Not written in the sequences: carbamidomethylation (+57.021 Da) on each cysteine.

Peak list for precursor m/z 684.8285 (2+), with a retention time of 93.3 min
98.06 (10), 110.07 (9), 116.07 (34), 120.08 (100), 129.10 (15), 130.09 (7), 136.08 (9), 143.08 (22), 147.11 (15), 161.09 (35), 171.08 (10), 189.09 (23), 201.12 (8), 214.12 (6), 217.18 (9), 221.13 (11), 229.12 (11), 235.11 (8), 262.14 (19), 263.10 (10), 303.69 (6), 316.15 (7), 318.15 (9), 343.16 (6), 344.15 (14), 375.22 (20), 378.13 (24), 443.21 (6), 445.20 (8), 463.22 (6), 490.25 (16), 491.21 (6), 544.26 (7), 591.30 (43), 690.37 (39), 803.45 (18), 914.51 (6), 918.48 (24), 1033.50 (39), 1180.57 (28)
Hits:
1. STFDDLVTDLDK, 99%
PTMs: none; Mass error: -2.3 ppm; Matched intensity: 80%; Bond coverage: 10 of 11; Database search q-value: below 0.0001; Protein: Inositol monophosphatase family protein (IGS65_002575, A0AAX1K3Q8); Residues: 33-44; Taxon: Streptococcus mutans; Residues whose order the peaks leave open: S1-T2
Annotated peaks: 120.08: Imm-F, 129.10: y1-H2O, 130.09: y1-NH3, 147.11: y1, 161.09: a2, 171.08: b2-H2O, 189.09: b2, 201.12: int(VT), 229.12: int(DL), 235.11: int(FD-CO), 262.14: y2, 263.10: int(FD), 316.15: int(VTD), 318.15: b3-H2O, 344.15: int(DDL), 375.22: y3, 378.13: int(FDD), 443.21: int(DDLV), 445.20: int(TDLD), 490.25: y4, 491.21: int(FDDL), 591.30: y5, 690.37: y6, 803.45: y7, 918.48: y8, 1033.50: y9, 1180.57: y10

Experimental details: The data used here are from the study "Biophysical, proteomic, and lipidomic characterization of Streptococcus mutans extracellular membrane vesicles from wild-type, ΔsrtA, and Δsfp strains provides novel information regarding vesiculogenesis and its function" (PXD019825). The sample comes from Streptococcus mutans serotype C. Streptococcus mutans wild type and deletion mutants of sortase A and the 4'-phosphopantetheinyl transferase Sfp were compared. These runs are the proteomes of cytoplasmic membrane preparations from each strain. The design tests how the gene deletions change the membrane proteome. Proteins were cut into peptides with trypsin. Instrument for these spectra: Q Exactive HF.